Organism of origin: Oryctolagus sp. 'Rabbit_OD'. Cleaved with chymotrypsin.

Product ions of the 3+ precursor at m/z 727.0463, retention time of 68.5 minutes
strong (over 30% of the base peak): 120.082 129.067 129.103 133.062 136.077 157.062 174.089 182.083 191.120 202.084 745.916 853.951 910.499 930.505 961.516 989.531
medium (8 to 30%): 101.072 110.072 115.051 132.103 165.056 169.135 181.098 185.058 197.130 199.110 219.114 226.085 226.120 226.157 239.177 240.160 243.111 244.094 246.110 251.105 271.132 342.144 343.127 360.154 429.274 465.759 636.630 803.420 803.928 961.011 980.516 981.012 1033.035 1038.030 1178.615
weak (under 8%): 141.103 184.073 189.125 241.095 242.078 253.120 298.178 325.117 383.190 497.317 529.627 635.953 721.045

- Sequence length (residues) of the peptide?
  A total of 21 residues.

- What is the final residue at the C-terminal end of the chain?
  L/I = leucine or isoleucine.

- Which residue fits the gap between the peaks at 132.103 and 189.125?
  Peak-to-peak difference 57.022; matches glycine (G), residue mass 57.021.

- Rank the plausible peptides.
  NSGTLTN[+0.9840]GVRTFPSVRQSSGL
Estimated probability: 99%
Close rivals: none in contention

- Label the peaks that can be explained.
  101.07  immonium Q
120.08  immonium F
132.10  y1
174.09  a2
184.07  b2-H2O
185.06  b2-NH3
189.13  y2
202.08  b2
241.10  b3-H2O
242.08  b3-NH3
246.11  int SGT
342.14  b4-H2O
343.13  b4-NH3
360.15  b4
465.76  y9++
721.05  parent-H2O+++
745.92  y14++
803.42  y15++
803.93  y15++ isotope
853.95  y16++
910.50  y17++
930.51  y9
961.01  y18++
961.52  y18++ isotope
980.52  y19-H2O++
981.01  y19-NH3++
989.53  y19++
1033.04  y20++
1178.62  y11

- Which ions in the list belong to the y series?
  y1, y2, y9, y11, y14, y15, y16, y17, y18, y19 and y20.

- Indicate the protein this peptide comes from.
  Ig gamma chain C region (P01870, Oryctolagus cuniculus), residues 42 to 62 (shared; other genes: 13).